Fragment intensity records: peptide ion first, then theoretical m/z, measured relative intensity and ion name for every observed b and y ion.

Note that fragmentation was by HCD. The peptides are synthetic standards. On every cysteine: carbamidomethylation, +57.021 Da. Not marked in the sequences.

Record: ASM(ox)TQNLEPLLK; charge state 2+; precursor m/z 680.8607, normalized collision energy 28
	(147.113, 220) <y1+>
	(159.076, 60) <b2+>
	(260.197, 200) <y2+>
	(306.112, 70) <b3+>
	(373.281, 40) <y3+>
	(407.159, 70) <b4+>
	(470.334, 1000) <y4+>
	(528.308, 20) <y9++>
	(535.218, 60) <b5+>
	(599.376, 250) <y5+>
	(601.826, 80) <y10++>
	(712.460, 200) <y6+>
	(762.345, 70) <b7+>
	(826.503, 450) <y7+>
	(954.562, 230) <y8+>
	(1055.609, 480) <y9+>
	(1202.645, 30) <y10+>

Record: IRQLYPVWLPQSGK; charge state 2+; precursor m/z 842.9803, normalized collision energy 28
	(204.134, 53) <y2+>
	(291.166, 211) <y3+>
	(516.278, 1000) <y5+>
	(629.362, 211) <y6+>
	(674.398, 263) <b5+>
	(815.441, 105) <y7+>
	(870.520, 158) <b7+>
	(1011.562, 211) <y9+>
	(1056.599, 211) <b8+>
	(1169.683, 684) <b9+>
	(1394.794, 53) <b11+>

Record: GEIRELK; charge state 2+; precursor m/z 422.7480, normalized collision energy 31
	(147.113, 620) <y1+>
	(187.071, 220) <b2+>
	(228.632, 30) <b4++>
	(260.197, 380) <y2+>
	(293.153, 40) <b5++>
	(329.716, 280) <y5++>
	(389.239, 40) <y3+>
	(394.237, 70) <y6++>
	(456.257, 390) <b4+>
	(545.341, 230) <y4+>
	(585.299, 1000) <b5+>
	(658.425, 530) <y5+>
	(698.383, 500) <b6+>

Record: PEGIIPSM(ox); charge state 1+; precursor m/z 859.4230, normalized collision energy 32
	(166.053, 180) <y1+>
	(227.103, 130) <b2+>
	(253.085, 190) <y2+>
	(284.124, 430) <b3+>
	(350.138, 970) <y3+>
	(397.208, 1000) <b4+>
	(463.222, 130) <y4+>
	(510.292, 310) <b5+>

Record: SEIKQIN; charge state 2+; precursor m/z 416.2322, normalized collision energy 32
	(133.061, 1000) <y1+>
	(217.082, 830) <b2+>
	(246.145, 70) <y2+>
	(330.166, 70) <b3+>
	(374.203, 100) <y3+>
	(458.261, 100) <b4+>
	(502.298, 380) <y4+>
	(586.320, 480) <b5+>
	(615.382, 350) <y5+>
	(699.404, 50) <b6+>

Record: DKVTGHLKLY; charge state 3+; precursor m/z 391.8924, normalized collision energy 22
	(182.081, 330) <y1+>
	(244.129, 130) <b2+>
	(295.165, 60) <y2+>
	(319.666, 170) <b6++>
	(337.205, 110) <y5++>
	(343.198, 70) <b3+>
	(365.716, 90) <y6++>
	(376.208, 20) <b7++>
	(416.240, 300) <y7++>
	(423.260, 60) <y3+>
	(440.256, 120) <b8++>
	(465.774, 1000) <y8++>
	(496.798, 230) <b9++>
	(501.267, 50) <b5+>
	(529.821, 60) <y9++>
	(536.344, 170) <y4+>
	(638.326, 20) <b6+>
	(673.403, 10) <y5+>
	(730.425, 30) <y6+>
	(751.410, 20) <b7+>
	(831.472, 20) <y7+>

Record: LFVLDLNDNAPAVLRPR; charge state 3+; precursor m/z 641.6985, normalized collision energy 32
	(175.119, 50) <y1+>
	(261.160, 700) <b2+>
	(272.172, 50) <y2+>
	(360.228, 160) <b3+>
	(404.761, 60) <y7++>
	(440.280, 40) <y8++>
	(473.312, 10) <b4+>
	(497.301, 380) <y9++>
	(541.357, 10) <y4+>
	(554.815, 110) <y10++>
	(588.339, 30) <b5+>
	(611.836, 300) <y11++>
	(668.378, 500) <y12++>
	(725.892, 800) <y13++>
	(782.434, 1000) <y14++>
	(808.515, 60) <y7+>
	(815.466, 10) <b7+>
	(831.968, 910) <y15++>
	(879.552, 10) <y8+>
	(905.502, 170) <y16++>
	(993.595, 20) <y9+>
	(1115.573, 20) <b10+>

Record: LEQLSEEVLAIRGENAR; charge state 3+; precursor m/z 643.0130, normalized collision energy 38
	(175.119, 180) <y1+>
	(243.134, 250) <b2+>
	(246.156, 20) <y2+>
	(360.199, 90) <y3+>
	(371.193, 160) <b3+>
	(443.746, 90) <y8++>
	(500.288, 130) <y9++>
	(546.263, 130) <y5+>
	(549.823, 260) <y10++>
	(614.344, 300) <y11++>
	(678.865, 230) <y12++>
	(722.381, 1000) <y13++>
	(778.923, 500) <y14++>
	(841.441, 10) <b15++>
	(842.952, 310) <y15++>
	(907.474, 120) <y16++>

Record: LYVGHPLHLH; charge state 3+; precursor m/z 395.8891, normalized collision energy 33
	(136.078, 1000) <imm Y>
	(156.077, 800) <y1+>
	(269.161, 150) <y2+>
	(277.155, 60) <b2+>
	(308.682, 40) <y5++>
	(377.211, 70) <y6++>
	(405.722, 50) <y7++>
	(406.220, 190) <y3+>
	(455.256, 50) <y8++>
	(519.304, 30) <y4+>
	(536.788, 60) <y9++>
	(616.357, 460) <y5+>
	(667.356, 30) <b6+>
	(810.437, 70) <y7+>
	(917.499, 20) <b8+>